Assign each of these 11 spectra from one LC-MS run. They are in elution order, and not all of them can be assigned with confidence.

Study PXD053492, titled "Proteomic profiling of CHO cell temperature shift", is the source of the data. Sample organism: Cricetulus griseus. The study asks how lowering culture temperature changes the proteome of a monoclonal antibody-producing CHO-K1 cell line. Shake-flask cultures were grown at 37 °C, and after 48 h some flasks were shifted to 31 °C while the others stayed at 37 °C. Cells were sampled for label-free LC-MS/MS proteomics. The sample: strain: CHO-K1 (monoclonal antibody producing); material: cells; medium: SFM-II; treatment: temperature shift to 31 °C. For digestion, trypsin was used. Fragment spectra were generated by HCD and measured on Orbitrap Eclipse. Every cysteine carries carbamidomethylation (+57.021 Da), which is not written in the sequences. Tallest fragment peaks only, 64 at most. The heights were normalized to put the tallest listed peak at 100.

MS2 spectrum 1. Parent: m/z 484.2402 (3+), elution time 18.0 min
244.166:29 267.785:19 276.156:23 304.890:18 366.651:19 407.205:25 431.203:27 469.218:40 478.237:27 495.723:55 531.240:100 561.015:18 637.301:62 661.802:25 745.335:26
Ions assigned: b_10^2 (531.240); b_6 (637.301); b_9^2 (495.723); prec-NH3^3 (478.237); b_8^2 (431.203); y_7^2 (407.205); y_2 (276.156)
ID: RGPPNDSHEALEK via the M+1 peak
Confidence: high
Could also be: -
Share of listed intensity explained: 62%
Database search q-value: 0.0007
Measured neutral mass: 1449.699 Da (M+1 peak)
Order not fixed by the main ion series: R1-D6, S7-H8, E12-K13

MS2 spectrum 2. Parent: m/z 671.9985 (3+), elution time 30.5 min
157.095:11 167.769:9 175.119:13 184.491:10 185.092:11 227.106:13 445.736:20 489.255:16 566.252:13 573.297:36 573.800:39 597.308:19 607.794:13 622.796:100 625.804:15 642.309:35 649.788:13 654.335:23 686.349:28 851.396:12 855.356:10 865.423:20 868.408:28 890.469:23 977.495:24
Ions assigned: y_14^2 13C (573.800); y_14^2 (573.297); b_6 (642.309); y_16^2 (686.349); b_8 (868.408); y_12 (977.495); y_11 (890.469); y_11^2 (445.736); y_19^2 (865.423); y_12^2 (489.255); a_2 (157.095); b_2 (185.092)
ID: SPVTQEPEPASGGGGSSGVGKK via the M+1 peak
Confidence: high
Could also be: -
Share of listed intensity explained: 52%
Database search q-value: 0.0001
Measured neutral mass: 2012.974 Da (M+1 peak)
Order not fixed by the main ion series: S1-P2, T4-E6, P7-E8, P9-A10, G12-K22

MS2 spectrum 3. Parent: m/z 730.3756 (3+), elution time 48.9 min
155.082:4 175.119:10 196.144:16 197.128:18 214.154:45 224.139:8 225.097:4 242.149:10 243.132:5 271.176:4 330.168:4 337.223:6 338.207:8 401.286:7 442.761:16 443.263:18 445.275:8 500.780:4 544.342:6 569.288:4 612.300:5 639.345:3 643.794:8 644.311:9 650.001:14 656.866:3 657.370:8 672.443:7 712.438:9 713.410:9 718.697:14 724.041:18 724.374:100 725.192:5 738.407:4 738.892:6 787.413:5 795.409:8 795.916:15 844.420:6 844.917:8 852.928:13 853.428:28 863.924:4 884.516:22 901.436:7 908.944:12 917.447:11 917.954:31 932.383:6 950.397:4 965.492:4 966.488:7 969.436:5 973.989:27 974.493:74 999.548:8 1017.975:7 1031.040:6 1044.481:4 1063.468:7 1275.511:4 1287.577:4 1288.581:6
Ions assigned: prec-H2O^3 (724.374); y_17^2 (974.493); a_2 (214.154); y_16^2 (917.954); y_15^2 (853.428); y_8 (884.516); y_8^2 13C (443.263); y_8^2 (442.761); y_14^2 (795.916); y_16-H2O^2 (908.944); b_2 (242.149); y_4 (445.275); b_3-NH3 (338.207); b_2-H2O (224.139); y_15-NH3^2 (844.917); y_9 (999.548); y_6 (672.443); y_18^2 (1031.040); y_5 (544.342); b_11-NH3 (1288.581); b_3-H2O (337.223); y_15-H2O^2 (844.420); y_16^3 (612.300); y_13^2 (738.407); b_15-H2O^2 (863.924); y_17-H2O^2 (965.492); b_11-H2O (1287.577); b_9-H2O (1044.481); y_12^2 (656.866); internal-PDKVAQ (639.345)
ID: QILEDN(deam)YGQKDPDKVAQVK
Confidence: moderate
Could also be: QILEDNYGQ(deam)KDPDKVAQVK (very low)
The doubt is over which residue is modified.
Measured neutral mass: 2188.105 Da

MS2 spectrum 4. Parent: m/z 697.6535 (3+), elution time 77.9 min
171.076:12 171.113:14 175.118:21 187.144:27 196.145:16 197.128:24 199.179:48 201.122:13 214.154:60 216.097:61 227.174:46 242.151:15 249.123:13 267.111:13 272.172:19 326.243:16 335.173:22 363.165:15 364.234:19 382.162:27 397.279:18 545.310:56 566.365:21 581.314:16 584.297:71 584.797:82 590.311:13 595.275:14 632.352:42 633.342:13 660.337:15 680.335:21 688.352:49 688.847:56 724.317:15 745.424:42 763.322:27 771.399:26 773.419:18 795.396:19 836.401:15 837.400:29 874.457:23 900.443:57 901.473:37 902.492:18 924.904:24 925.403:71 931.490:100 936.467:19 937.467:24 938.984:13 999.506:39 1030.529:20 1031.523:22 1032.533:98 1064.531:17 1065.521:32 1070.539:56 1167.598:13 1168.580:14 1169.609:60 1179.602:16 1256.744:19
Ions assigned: y_16^2 13C (925.403); a_2 (214.154); y_8 (901.473); y_16^2 (924.904); y_1 (175.118); y_6 (773.419); y_9 (1064.531); y_5 (660.337); b_2 (242.151)
ID: QIPSDGHCMYGALEDQLR via the M+1 peak
Confidence: moderate
Could also be: LQPCSRSSERTGCHYPR (very low)
More than one sequence is compatible with the scan.
Measured neutral mass: 2089.939 Da (M+1 peak)

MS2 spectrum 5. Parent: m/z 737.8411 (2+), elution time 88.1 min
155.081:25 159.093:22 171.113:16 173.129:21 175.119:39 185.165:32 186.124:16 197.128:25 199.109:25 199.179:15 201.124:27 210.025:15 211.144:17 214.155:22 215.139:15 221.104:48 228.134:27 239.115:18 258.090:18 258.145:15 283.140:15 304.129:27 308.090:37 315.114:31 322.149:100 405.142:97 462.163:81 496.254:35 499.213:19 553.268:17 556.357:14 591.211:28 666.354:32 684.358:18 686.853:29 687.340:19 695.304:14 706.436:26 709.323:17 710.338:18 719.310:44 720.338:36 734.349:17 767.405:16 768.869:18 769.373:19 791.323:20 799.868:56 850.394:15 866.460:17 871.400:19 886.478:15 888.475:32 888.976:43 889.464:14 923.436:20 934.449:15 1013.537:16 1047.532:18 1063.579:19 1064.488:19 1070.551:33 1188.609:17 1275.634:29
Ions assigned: y_3 (405.142); y_4 (462.163); y_2 (308.090); b_7-H2O (496.254); b_13 (1070.551); b_9-H2O (666.354); internal-GPC (315.114); y_5 (591.211); internal-GGL (228.134); y_7 (791.323); b_9 (684.358); b_11-H2O (866.460); b_8-H2O (553.268); b_10-H2O (767.405); b_12 (1013.537)
ID: GAGTGGLGLTVEGPCE
Confidence: high
Could also be: -
Share of listed intensity explained: 30%
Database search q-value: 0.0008
Measured neutral mass: 1473.668 Da
Order not fixed by the main ion series: G1-L9, T10-V11, C15-E16

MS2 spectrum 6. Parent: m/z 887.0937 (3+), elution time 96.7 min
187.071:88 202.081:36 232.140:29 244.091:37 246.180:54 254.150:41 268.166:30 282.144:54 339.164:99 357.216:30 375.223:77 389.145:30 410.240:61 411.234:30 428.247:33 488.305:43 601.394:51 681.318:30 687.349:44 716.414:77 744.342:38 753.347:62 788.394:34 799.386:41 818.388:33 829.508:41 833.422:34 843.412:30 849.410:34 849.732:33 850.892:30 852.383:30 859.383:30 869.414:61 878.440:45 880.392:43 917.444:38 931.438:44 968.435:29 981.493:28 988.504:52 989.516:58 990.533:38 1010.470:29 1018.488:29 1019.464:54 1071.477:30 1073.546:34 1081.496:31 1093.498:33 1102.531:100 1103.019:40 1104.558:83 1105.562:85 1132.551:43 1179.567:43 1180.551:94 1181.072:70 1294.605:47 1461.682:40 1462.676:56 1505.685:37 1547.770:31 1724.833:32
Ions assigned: b_4-H2O (339.164); b_11-NH3 (1180.551); b_2 (187.071); y_9 13C (1105.562); y_9 (1104.558); y_6 (716.414); y_3 (375.223); y_12 13C (1462.676); y_2 (246.180); b_3-H2O (282.144); y_5 (601.394); b_12-H2O (1294.605); y_4 (488.305); b_11-H2O (1179.567); y_7 (829.508); y_12 (1461.682); b_9-H2O (917.444); y_18-NH3^2 (1093.498); b_10-NH3 (1081.496); internal-DCI (389.145); y_3-H2O (357.216); b_7-H2O (681.318)
ID: EGLGVNEVHYVDNQDCIDLIEVK via the M+1 peak
Confidence: very low
Could also be: EGLGVNEVHYVDN(deam)QDCIDLIEVK (very low); EGLGVNEVHYVDNQ(deam)DCIDLIEVK (very low)
Measured neutral mass: 2658.259 Da (M+1 peak)

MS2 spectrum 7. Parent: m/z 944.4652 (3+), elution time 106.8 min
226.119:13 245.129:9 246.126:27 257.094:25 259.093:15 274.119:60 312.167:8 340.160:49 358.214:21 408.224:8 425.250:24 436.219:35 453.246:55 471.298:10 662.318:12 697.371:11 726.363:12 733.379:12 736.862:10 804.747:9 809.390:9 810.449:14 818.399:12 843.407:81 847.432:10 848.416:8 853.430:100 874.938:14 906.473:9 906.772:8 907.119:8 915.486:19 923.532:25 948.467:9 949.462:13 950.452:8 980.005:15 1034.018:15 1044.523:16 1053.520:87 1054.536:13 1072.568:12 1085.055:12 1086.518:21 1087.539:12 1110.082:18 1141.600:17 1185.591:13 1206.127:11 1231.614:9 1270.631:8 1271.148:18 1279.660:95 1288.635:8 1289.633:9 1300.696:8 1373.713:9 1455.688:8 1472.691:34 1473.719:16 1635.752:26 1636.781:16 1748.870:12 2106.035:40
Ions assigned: y_23^2 (1279.660); y_18^2 (1053.520); b_2 (274.119); y_18 (2106.035); y_13 (1472.691); a_2 (246.126); y_14 (1635.752); y_9 (1086.518); internal-LPF (358.214); y_23-NH3^2 (1271.148); y_19^2 (1110.082); y_18-H2O^2 (1044.523); y_2-H2O (259.093); y_15^2 (874.938); y_10 (1185.591); y_8 (949.462); y_14^2 (818.399); y_15 (1748.870); y_6 (733.379); b_7 (726.363); y_13^2 (736.862); internal-LPFL (471.298); y_14-H2O^2 (809.390); internal-PF (245.129); y_13-NH3 (1455.688); y_23-H2O^2 (1270.631); y_7 (848.416)
ID: LCPGGQLPFLLYGTEVHTDTNKIEE
Confidence: high
Could also be: -
Share of listed intensity explained: 46%
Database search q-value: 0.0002
Measured neutral mass: 2830.374 Da
Order not fixed by the main ion series: L1-C2, P3-Q6, P8-L10, G13-E15, T20-E25

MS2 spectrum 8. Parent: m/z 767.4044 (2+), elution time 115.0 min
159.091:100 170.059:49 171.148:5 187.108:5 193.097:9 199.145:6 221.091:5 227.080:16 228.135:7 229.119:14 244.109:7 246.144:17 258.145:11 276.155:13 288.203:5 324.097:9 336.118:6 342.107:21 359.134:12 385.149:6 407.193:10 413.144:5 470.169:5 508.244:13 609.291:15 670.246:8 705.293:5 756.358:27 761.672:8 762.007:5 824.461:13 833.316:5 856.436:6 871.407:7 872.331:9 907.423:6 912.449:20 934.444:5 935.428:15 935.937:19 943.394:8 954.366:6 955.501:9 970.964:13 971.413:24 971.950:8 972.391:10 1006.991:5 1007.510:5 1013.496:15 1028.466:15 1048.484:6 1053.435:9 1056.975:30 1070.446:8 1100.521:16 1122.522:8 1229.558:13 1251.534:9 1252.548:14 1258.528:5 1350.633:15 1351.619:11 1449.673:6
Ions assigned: y_2 (246.144); y_2-NH3 (229.119); b_8 (824.461); b_9 (955.501); y_2-H2O (228.135); b_2 (199.145); a_2 (171.148)
ID: VVGQLAQQMIGYNL
Confidence: moderate
Could also be: -
Measured neutral mass: 1532.794 Da

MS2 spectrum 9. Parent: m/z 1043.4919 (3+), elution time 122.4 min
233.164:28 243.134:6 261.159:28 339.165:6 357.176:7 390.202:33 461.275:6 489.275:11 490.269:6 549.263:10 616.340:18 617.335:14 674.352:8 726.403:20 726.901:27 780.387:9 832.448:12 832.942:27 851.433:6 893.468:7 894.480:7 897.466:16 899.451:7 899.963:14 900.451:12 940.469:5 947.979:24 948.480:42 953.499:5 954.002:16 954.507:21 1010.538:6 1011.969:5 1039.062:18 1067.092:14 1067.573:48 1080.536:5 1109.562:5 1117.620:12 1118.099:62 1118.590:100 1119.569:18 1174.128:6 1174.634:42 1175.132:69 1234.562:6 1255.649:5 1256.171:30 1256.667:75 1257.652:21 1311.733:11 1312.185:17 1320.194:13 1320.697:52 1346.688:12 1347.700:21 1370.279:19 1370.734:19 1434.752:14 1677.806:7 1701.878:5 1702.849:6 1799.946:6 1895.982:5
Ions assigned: y_17^2 (948.480); y_10-H2O (1174.634); y_16^2 (899.963); y_12 (1346.688); y_6 (780.387); y_7 (893.468); y_15^2 (851.433)
ID: AAASAEAGSTASSGNPPPQ(deam)EPGLGELLEEFSR
Confidence: very low
Could also be: AAASAEAGSTASSGNPPPQEPGLGELLEEFSR via the M+1 peak (very low); AAASAEAGSTASSGN(deam)PPPQEPGLGELLEEFSR (very low)
Measured neutral mass: 3127.454 Da

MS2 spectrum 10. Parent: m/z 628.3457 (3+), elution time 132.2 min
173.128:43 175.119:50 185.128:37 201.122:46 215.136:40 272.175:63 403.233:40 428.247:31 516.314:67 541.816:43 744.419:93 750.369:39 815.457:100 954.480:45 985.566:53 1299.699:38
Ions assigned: y_7 (815.457); y_6 (744.419); y_4 (516.314); a_2 (272.175); y_9 (985.566); y_1 (175.119); b_8 (954.480); y_10^2 (541.816); y_3 (403.233); internal-LA (185.128)
ID: WLLLCNPGLADIIVER via the M+1 peak
Confidence: very high
Could also be: -
Share of listed intensity explained: 71%
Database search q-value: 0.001
Measured neutral mass: 1882.015 Da (M+1 peak)
Order not fixed by the main ion series: W1-N6, D11-I12, V14-E15

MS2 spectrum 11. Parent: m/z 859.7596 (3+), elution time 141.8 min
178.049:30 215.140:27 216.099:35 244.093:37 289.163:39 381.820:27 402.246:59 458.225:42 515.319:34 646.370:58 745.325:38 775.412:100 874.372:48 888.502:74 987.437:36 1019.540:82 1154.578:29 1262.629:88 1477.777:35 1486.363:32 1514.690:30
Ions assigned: y_6 (775.412); y_10 (1262.629); y_8 (1019.540); y_7 (888.502); y_3 (402.246); y_5 (646.370); internal-TLNE (458.225); y_2 (289.163); internal-NE (244.093); b_9 (987.437); b_2 (216.099); internal-IT (215.140)
ID: NTQESNAELITLNEMIEMLINR via the M+1 peak
Confidence: high
Could also be: -
Share of listed intensity explained: 69%
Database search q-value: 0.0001
Measured neutral mass: 2576.257 Da (M+1 peak)
Order not fixed by the main ion series: N1-T2, Q3-L9, I10-L12, N13-E14, M18-L19, N21-R22